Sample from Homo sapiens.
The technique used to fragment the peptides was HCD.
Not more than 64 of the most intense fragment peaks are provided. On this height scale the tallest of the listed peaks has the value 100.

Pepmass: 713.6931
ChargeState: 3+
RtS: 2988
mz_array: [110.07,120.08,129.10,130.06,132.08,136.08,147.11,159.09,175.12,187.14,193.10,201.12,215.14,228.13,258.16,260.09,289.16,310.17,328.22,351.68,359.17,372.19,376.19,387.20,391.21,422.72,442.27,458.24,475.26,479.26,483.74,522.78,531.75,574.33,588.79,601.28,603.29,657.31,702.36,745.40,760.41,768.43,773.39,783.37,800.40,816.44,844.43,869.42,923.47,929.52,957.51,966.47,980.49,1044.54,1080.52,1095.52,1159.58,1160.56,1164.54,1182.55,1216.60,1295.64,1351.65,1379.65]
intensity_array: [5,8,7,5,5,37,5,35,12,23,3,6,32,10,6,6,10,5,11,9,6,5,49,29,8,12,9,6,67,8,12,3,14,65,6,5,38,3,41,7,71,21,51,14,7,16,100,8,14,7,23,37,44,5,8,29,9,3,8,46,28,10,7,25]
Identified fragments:
175.12 → y1 +R
289.16 → y2 +N
376.19 → y3 +S
475.26 → y4 +V
574.33 → y5 +V
760.41 → y6 +W
923.47 → y7 +Y
980.49 → y8 +G
1095.52 → y9 +D
1182.55 → y10 +S
1295.64 → y11 +L
391.21 → b3 +RAY
603.29 → b5 +PD
702.36 → b6 +V
351.68 → b6++
773.39 → b7 +A
387.20 → b7++
844.43 → b8 +A
422.72 → b8++
957.51 → b9 +L
479.26 → b9++
1044.54 → b10 +S
522.78 → b10++
1159.58 → b11 +D
1216.60 → b12 +G
1379.65 → b13 +Y
783.37 → b14++ +W
359.17 → y3-NH3
458.24 → y4-NH3
372.19 → y6-NH3++
1164.54 → y10-H2O
745.40 → a7
816.44 → a8
929.52 → a9
1351.65 → a13
201.12 → int LS
260.09 → int SDG
136.08 → imm(Y)
159.09 → imm(W)
Likeliest peptide: RAYPDVAALSDGYWVVSNR
Posterior probability: 99%
Formula: C96H143N27O29; Mass error: +1.4 ppm; Intensity explained: 79%; Backbone bonds with an ion: 15 of 18; Taxon: Homo sapiens; Stretches of unproven order: R1-Y3, P4-D5